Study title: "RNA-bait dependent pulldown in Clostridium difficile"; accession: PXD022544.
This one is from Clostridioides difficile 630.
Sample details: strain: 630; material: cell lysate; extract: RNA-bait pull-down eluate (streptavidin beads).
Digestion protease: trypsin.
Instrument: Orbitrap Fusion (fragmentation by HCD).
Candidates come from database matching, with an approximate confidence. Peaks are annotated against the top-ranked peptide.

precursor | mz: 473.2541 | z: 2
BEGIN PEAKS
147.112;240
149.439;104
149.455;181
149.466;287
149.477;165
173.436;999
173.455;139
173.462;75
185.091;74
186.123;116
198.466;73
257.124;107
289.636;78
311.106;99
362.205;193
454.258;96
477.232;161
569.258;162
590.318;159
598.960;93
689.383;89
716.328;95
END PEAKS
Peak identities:
147.112  y1 +K
362.205  y4 +SGA
477.232  y5 +N[Deamidated]
590.318  y6 +L
689.383  y7 +V
257.124  b3 +AAN
First choice: AANVLN[Deamidated]SGAK
ID confidence: secure, 99%
Mods: deamidation on N6
Elemental formula: C39H68N12O15
Error: +1.0 ppm
Intensity explained: 25%
Cleavages seen: 5 of 9
Protein match: Ion-translocating oxidoreductase complex subunit B (rnfB, Q18B01)
Order not fixed by the main ion series: A1-N3, S7-A9